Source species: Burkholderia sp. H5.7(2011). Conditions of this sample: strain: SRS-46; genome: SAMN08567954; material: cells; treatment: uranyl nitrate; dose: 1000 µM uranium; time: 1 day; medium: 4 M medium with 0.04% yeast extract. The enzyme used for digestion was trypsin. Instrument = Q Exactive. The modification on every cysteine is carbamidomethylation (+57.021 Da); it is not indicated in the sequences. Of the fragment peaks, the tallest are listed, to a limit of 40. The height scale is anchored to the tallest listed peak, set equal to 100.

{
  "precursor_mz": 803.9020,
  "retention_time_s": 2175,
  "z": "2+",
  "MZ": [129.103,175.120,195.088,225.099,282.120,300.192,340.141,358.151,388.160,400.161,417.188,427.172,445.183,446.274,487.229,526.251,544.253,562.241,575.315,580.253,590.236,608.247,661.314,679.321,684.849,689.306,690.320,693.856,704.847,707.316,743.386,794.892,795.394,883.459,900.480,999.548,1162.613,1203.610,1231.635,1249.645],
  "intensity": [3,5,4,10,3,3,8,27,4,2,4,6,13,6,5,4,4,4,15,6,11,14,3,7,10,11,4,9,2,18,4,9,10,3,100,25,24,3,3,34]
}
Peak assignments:
* 175.120 = y1 +R
* 446.274 = y4 +ALS
* 575.315 = y5 +E
* 900.480 = y8 +PLD
* 999.548 = y9 +V
* 1162.613 = y10 +Y
* 1249.645 = y11 +S
* 693.856 = y12++ +H
* 358.151 = b3 +YGH
* 445.183 = b4 +S
* 608.247 = b5 +Y
* 707.316 = b6 +V
* 883.459 = y8-NH3
* 1231.635 = y11-H2O
* 684.849 = y12-H2O++
* 340.141 = b3-H2O
* 427.172 = b4-H2O
* 590.236 = b5-H2O
* 689.306 = b6-H2O
* 417.188 = a4
* 580.253 = a5
* 679.321 = a6
* 794.892 = prec-H2O++
* 195.088 = GH internal
* 225.099 = HS internal
* 282.120 = GHS internal
* 388.160 = HSY internal
* 487.229 = HSYV internal
* 526.251 = PLDEA internal
* 795.394 = prec-H2O++ isotope
Interpretation: YGHSYVPLDEALSR 0.99
Chemical formula: C72H107N19O23 | Calculated mass: 1605.7787 Da | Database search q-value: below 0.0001 | Neutral mass: 1605.789 Da | Residues the ladder does not order: Y1-G2, P7-D9, A11-S13